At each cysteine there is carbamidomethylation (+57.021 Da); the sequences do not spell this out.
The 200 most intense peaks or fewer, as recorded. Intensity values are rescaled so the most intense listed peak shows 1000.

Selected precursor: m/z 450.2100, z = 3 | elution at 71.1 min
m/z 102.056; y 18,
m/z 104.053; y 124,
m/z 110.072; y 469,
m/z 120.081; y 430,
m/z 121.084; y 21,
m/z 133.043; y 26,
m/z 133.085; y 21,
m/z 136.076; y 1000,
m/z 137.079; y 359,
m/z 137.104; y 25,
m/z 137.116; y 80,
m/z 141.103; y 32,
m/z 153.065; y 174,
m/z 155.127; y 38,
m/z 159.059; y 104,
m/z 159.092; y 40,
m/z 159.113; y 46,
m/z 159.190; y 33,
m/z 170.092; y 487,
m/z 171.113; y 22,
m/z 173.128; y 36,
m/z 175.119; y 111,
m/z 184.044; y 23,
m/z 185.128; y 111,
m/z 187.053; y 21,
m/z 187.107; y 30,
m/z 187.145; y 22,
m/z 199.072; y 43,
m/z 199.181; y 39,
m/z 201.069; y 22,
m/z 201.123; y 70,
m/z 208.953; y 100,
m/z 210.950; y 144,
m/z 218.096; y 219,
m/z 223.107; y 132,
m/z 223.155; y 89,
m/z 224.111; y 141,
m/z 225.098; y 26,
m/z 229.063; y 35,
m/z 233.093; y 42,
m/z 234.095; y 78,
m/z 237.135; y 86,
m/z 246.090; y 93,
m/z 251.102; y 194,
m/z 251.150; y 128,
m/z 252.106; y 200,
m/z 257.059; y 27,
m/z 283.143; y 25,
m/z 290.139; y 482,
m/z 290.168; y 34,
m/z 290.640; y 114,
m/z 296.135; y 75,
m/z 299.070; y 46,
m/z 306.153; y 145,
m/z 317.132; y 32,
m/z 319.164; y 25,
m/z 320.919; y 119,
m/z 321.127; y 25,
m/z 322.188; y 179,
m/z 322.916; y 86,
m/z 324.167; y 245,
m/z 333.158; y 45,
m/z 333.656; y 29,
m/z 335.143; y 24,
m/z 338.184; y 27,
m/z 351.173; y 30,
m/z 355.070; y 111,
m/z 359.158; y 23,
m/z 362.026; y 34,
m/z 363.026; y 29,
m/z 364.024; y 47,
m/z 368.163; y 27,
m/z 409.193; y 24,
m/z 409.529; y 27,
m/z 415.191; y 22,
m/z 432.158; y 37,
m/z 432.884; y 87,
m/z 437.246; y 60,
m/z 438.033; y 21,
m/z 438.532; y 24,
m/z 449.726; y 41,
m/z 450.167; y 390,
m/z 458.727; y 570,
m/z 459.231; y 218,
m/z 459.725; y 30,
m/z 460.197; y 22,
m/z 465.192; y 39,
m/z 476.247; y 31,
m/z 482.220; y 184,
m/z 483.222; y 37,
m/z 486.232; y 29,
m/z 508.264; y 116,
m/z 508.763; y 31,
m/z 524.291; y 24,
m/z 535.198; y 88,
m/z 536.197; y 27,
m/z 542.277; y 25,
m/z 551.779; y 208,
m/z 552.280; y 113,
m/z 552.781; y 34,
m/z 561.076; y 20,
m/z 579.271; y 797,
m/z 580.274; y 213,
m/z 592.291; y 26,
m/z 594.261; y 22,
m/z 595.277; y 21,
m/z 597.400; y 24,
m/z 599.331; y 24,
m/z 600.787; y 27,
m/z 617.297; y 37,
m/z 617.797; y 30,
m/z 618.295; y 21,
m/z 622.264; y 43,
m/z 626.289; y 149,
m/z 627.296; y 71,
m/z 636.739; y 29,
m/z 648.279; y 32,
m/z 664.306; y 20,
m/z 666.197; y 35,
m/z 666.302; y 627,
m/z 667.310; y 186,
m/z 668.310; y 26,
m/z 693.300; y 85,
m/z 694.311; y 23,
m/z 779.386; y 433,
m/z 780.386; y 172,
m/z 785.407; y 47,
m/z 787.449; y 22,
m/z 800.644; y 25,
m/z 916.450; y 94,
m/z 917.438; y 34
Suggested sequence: N(deam)MSVHLSPCFR
Match probability: 85%
Other contenders: NMSVHLSPCFR selected as M+1 (10%)
Either deamidation, or the instrument picked a heavier isotope.
Modifications: deamidation on N1
Calculated monoisotopic mass: 1347.6064 Da
Bonds covered: 10 of 10
From protein: Small ribosomal subunit protein uS17 (RPS11, P62280)
Taxon: Homo sapiens
Neutral mass: 1347.608 Da
Residues whose order the peaks leave open: none
Assignments, taking the likeliest candidate: 104.053 -> Imm-M, 110.072 -> Imm-H, 120.081 -> Imm-F, 121.084 -> Imm-F isotope, 133.043 -> Imm-C(cam), 159.113 -> internal-SV-CO, 173.128 -> internal-LS-CO, 175.119 -> y1, 187.107 -> internal-SV, 201.123 -> internal-LS, 223.155 -> internal-HL-CO, 229.063 -> b2-H2O, 237.135 -> internal-VH, 251.150 -> internal-HL, 290.139 -> y4^2+, 290.640 -> y4^2+ isotope, 322.188 -> y2, 324.167 -> internal-SVH, 333.158 -> b6-H2O^2+, 338.184 -> internal-HLS, 458.727 -> y7^2+, 459.231 -> y7^2+ isotope, 465.192 -> y3-NH3, 482.220 -> y3, 483.222 -> y3 isotope, 508.264 -> y8^2+, 508.763 -> y8^2+ isotope, 551.779 -> y9^2+, 552.280 -> y9^2+ isotope, 552.781 -> y9^2+ 2nd isotope, 579.271 -> y4, 580.274 -> y4 isotope, 617.297 -> y10^2+, 617.797 -> y10^2+ isotope, 618.295 -> y10^2+ 2nd isotope, 666.302 -> y5, 667.310 -> y5 isotope, 668.310 -> y5 2nd isotope, 779.386 -> y6, 780.386 -> y6 isotope, 916.450 -> y7

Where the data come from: Taxonomy: Homo sapiens. Proteolytic enzyme: trypsin. Note that fragmentation was by HCD.